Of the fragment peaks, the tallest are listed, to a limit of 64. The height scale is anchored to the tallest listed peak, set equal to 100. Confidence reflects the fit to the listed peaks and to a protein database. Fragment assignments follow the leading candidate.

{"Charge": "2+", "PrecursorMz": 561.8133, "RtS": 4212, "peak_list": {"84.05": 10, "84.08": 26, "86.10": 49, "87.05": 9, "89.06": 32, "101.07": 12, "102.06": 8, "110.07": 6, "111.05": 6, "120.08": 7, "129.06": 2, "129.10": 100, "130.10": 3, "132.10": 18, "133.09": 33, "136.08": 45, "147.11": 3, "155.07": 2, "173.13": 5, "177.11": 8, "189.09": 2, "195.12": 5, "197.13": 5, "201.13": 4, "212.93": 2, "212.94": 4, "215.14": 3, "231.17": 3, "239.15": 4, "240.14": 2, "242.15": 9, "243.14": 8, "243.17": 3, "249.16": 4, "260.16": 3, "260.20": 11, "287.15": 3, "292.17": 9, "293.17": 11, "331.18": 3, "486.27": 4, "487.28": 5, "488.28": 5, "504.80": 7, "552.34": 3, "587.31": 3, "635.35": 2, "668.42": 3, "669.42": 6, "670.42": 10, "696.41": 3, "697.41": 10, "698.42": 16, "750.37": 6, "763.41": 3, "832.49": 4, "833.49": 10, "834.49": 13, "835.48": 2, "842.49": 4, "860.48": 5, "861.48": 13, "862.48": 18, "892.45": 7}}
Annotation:
ion	m/z
imm. E-H2O	84.05
imm. K-NH3	84.08
imm. L/I	86.10
imm. Q	101.07
imm. E	102.06
y1	132.10
imm. Y	136.08
y2	231.17
b2-H2O	240.14
y4	488.28
b5	635.35
b6	763.41
b7	892.45
Top hit: KELTYQEVL
P(correct): 99%
Modified residues: none; Formula: C51H83N11O17; Backbone bonds with an ion: 4 of 8; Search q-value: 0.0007; Protein match: Mitogen-activated protein kinase 11 (MAPK11, Q15759); Protein positions: 338-346

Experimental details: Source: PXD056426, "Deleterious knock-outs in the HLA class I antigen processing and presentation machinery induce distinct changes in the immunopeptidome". Taxonomy: Homo sapiens. Experimental condition: strain: HAP1; material: cultured cells; extract: HLA class I immunopeptides (W6/32 immunoprecipitation). Enzyme field: none; sample not digested. Run on Q Exactive HF, fragmented with HCD.